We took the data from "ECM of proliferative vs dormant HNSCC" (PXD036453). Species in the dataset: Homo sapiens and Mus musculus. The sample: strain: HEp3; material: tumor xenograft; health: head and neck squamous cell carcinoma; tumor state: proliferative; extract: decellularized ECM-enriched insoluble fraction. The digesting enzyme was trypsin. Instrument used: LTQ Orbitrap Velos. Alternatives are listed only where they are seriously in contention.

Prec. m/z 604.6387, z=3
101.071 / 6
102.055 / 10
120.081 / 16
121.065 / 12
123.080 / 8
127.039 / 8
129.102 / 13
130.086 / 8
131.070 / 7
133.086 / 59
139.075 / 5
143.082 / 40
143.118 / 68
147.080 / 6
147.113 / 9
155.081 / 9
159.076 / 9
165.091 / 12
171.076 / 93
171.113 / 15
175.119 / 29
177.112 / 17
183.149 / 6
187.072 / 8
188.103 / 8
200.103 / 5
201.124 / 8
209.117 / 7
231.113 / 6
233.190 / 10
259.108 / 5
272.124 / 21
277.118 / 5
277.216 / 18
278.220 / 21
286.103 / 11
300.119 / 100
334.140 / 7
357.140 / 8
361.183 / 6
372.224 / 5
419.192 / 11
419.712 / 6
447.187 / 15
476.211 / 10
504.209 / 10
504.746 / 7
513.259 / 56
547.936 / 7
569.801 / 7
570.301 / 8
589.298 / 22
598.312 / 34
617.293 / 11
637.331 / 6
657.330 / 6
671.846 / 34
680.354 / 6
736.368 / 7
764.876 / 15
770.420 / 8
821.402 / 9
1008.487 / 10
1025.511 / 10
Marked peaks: {"300.119": "internal P(+15.99)GE", "143.118": "a2+", "513.259": "y10++", "671.846": "y13++", "598.312": "y12++", "175.119": "y1+", "589.298": "a6+", "120.081": "imm(F)", "764.876": "y15++", "447.187": "internal P(+15.99)GEF", "171.113": "b2+", "617.293": "b6+", "102.055": "imm(E)", "504.209": "internal P(+15.99)GEFG", "1025.511": "y10+", "1008.487": "y10-NH3+", "821.402": "y16++", "570.301": "y11++ M+1", "334.140": "internal GEF", "569.801": "y11++", "547.936": "y16+++", "736.368": "y14++", "504.746": "y10-NH3++", "419.712": "y8-NH3++", "361.183": "y3+"}
Possible peptides:
#1 GLP(+15.99)GEFGLP(+15.99)GP(+15.99)AGPRGER, 0.35
#2 GLP(+15.99)GEFGLP(+15.99)GPAGP(+15.99)RGER, 0.35
Same sequence; the site is what is uncertain.
Observed mass: 1810.894 Da